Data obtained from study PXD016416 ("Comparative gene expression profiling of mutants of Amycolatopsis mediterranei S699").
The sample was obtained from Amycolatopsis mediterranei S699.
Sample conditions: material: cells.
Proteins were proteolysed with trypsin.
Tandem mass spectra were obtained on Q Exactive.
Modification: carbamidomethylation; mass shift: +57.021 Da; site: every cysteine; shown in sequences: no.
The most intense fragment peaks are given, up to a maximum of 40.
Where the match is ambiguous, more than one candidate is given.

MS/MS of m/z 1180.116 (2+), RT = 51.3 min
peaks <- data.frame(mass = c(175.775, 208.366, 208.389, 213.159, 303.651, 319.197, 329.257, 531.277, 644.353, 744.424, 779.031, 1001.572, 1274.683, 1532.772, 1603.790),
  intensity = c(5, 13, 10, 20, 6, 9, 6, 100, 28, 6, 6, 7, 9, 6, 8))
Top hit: IVVQTSEAEETTASGLVIPDTAK (0.60)
Marked peaks: 319.20 -> y3, 531.28 -> y5, 644.35 -> y6, 213.16 -> b2